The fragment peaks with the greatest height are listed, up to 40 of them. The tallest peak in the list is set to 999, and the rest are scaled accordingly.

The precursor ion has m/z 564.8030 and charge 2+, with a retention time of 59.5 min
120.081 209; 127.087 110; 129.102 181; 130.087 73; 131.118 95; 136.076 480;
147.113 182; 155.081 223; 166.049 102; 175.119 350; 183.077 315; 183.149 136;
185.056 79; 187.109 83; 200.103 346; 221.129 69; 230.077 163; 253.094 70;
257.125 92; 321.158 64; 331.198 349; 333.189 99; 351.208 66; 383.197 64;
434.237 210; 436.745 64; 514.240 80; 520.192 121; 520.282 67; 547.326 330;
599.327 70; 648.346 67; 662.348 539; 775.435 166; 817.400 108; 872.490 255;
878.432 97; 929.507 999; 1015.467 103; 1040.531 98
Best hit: AQGPIDLTGTR - 0.99
Mods: none
Mass error: -1.8 ppm
Matched intensity: 58%
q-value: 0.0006
Species: Bombyx mori
Neutral mass: 1127.591 Da
Fragment assignments: {"175.119": "y1", "333.189": "y3", "434.237": "y4", "547.326": "y5", "662.348": "y6", "775.435": "y7", "872.490": "y8", "436.745": "y8++", "929.507": "y9", "200.103": "b2", "257.125": "b3", "1040.531": "y10-NH3", "520.282": "y10-H2O++", "183.077": "b2-NH3", "127.087": "internal GP-CO", "155.081": "internal GP"}

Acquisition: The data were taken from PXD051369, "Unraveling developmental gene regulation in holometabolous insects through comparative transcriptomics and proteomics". The sample was sourced from Bombyx mori. Sample conditions: material: whole animal; time: egg, freshly laid (white); stage: egg. The protease used was trypsin. The instrument was Orbitrap Exploris 480, and the fragmentation method was HCD.